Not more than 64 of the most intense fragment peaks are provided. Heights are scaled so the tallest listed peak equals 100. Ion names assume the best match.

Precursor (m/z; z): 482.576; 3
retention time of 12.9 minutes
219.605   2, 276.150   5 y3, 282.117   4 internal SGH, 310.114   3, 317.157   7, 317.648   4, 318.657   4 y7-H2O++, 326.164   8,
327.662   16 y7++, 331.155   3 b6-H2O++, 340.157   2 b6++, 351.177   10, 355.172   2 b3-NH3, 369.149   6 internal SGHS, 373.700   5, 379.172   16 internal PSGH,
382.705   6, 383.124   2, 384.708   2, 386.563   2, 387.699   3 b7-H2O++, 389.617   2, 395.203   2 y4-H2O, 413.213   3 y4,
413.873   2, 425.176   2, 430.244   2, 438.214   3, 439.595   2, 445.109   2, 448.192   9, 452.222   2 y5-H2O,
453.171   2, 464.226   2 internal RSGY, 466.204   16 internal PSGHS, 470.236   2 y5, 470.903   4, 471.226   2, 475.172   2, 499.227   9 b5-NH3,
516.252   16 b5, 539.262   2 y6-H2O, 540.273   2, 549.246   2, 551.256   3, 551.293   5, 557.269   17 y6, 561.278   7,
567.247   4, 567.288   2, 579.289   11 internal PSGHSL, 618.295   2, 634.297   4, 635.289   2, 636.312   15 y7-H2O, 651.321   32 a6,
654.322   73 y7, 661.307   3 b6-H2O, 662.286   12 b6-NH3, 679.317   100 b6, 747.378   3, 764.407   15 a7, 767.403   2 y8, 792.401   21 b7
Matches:
1. QSRSGYIPSGHSLG [0.99]
Modifications: none
Chemical formula: C61H96N20O21
Calculated monoisotopic mass: 1444.7059 Da
Matched intensity: 78%
Bonds covered: 7 of 13
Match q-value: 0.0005
Source protein: Tensin-1 (Tns1, E9Q0S6)
Location: 927-940
Organism: Mus musculus
Precursor neutral mass: 1444.706 Da

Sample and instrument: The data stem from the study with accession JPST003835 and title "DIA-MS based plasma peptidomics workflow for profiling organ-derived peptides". Species of origin: Mus musculus. Sample conditions: material: kidney; extract: endogenous peptide extract. The workflow contained no protease digestion step. These spectra were measured on timsTOF HT.